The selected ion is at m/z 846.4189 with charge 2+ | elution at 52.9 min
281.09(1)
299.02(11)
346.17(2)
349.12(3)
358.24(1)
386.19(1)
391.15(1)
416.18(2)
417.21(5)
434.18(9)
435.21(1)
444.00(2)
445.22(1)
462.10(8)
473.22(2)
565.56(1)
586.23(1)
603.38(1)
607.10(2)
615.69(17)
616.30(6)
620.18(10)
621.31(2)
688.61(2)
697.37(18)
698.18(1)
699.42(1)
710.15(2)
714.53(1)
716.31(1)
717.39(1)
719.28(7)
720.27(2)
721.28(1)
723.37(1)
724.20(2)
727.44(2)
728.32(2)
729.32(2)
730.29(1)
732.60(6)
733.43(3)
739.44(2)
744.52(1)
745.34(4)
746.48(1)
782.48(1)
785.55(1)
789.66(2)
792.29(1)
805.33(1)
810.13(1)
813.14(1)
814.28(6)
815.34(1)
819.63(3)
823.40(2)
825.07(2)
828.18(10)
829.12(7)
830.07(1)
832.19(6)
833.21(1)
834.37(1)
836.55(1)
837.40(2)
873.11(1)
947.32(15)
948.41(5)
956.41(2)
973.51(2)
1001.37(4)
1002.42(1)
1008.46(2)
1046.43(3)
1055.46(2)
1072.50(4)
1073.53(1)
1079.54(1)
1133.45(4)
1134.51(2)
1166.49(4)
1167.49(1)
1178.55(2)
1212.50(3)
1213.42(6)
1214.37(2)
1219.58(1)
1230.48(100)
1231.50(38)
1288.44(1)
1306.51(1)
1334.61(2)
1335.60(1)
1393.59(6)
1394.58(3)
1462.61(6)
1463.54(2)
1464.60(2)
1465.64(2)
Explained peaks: 473.22 is y4+; 620.18 is y5+; 719.28 is y6+; 947.32 is y8+; 1046.43 is y9+; 1133.45 is y10+; 1230.48 is y11+; 615.69 is y11++; 1393.59 is y12+; 697.37 is y12++; 299.02 is b3+; 462.10 is b4+; 745.34 is b7+; 1072.50 is b10+; 1334.61 is b12+; 1462.61 is b13+; 814.28 is y7-H2O+; 1212.50 is y11-H2O+; 1213.42 is y11-NH3+; 1055.46 is b10-NH3+; 434.18 is a4+; 621.31 is y5+ 13C; 720.27 is y6+ 13C; 746.48 is b7+ 13C; 948.41 is y8+ 13C; 1073.53 is b10+ 13C; 1134.51 is y10+ 13C; 1214.37 is y11-NH3+ 13C; 1231.50 is y11+ 13C; 1335.60 is b12+ 13C; 1394.58 is y12+ 13C; 1463.54 is b13+ 13C
Candidate sequences:
#1 INAYPSVDLVM(+15.99)DKPN (very high, 99%)
Mods: oxidation on M11
Chemical formula: C74H118N18O25S
Precursor error: -0.2 ppm
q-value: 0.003
Precursor neutral mass: 1690.823 Da
Peptide ends: one end was not made by the enzyme

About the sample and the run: Protein digestion was performed with trypsin. Instrument: LTQ Orbitrap Velos (fragmentation by CID). MS2 resolution: low (0.5 m/z tolerance).